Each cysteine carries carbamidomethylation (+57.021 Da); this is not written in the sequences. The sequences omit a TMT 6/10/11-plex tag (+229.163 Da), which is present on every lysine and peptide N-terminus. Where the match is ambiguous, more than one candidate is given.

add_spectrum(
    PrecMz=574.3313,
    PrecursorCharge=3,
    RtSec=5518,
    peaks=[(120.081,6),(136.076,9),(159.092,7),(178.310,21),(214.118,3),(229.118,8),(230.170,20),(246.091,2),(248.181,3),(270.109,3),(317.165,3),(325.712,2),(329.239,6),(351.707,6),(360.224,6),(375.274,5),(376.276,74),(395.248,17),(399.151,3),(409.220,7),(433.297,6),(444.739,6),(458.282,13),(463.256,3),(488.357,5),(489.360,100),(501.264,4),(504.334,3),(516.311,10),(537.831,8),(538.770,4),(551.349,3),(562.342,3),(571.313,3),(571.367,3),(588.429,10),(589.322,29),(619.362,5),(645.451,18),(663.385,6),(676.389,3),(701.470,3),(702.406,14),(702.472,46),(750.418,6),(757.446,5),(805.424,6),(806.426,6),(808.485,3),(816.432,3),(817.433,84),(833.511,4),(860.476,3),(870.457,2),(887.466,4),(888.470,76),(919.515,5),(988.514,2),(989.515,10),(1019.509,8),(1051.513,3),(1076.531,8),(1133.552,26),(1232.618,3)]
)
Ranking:
1) VEMIDAMGGVIK - 0.99
Chemical formula: C70[13C]8H135N15[15N]2O21S2
Calculated mass: 1719.9669 Da
Mass error: +3.0 ppm
Explained intensity: 71%
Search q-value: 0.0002
Residues whose order the peaks leave open: none
Assigned peaks: int GGV = 214.118 | int ID = 229.118 | intact tag = 230.170 | int MGG = 246.091 | b1 = 329.239 | y1 = 376.276 | b2 = 458.282 | y2 = 489.360 | b3-H2O = 571.313 | y3 = 588.429 | b3 = 589.322 | y4 = 645.451 | b4 = 702.406 | y5 = 702.472 | b5 = 817.433 | y6 = 833.511 | a6 = 860.476 | b6-H2O = 870.457 | b6 = 888.470 | b7 = 1019.509 | b8 = 1076.531 | b9 = 1133.552 | b10 = 1232.618

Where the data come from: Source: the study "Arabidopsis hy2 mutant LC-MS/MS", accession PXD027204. The material is from Arabidopsis thaliana. Experimental condition: strain: Col-4; material: seedlings; genotype: wild type; medium: half-strength Murashige and Skoog, 1% sucrose, agar; fraction: 5. Protease for the digest: trypsin. Tandem mass spectra were obtained on Orbitrap Fusion Lumos by means of HCD fragmentation.